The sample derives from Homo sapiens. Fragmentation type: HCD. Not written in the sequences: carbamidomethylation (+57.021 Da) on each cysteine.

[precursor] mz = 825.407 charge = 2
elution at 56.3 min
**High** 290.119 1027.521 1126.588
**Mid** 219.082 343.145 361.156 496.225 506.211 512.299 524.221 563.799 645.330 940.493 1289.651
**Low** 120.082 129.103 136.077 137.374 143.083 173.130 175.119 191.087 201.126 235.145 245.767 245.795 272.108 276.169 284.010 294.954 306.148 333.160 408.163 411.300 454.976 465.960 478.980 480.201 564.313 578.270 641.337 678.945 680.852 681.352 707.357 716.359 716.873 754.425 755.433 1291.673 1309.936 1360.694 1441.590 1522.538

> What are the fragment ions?
175.119 -> y1, 276.169 -> y2, 512.299 -> y4, 641.337 -> y5, 754.425 -> y6, 940.493 -> y8, 1027.521 -> y9, 1126.588 -> y10, 563.799 -> y10++, 1289.651 -> y11, 645.330 -> y11++, 1360.694 -> y12, 680.852 -> y12++, 716.359 -> y13++, 219.082 -> b2, 290.119 -> b3, 361.156 -> b4, 524.221 -> b5, 707.357 -> y13-H2O++, 272.108 -> b3-H2O, 343.145 -> b4-H2O, 506.211 -> b5-H2O, 191.087 -> a2, 333.160 -> a4, 496.225 -> a5, 143.083 -> internal AA, 173.130 -> internal VT-CO, 201.126 -> internal VT, 306.148 -> internal AAY, 136.077 -> imm Y, 681.352 -> y12++ 13C

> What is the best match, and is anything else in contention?
SMAAYVSGELEHVTR
Certainty: almost certain

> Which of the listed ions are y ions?
y1, y2, y4, y5, y6, y8, y9, y10, y11, y12 and y13.

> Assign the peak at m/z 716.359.
The peak at m/z 716.359 is assigned to y13++, which represents the last 13 residues (AAYVSGELEHVTR), charge 2+.

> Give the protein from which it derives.
ATP-dependent 6-phosphofructokinase, liver type (PFKL, P17858), residues 757 to 771.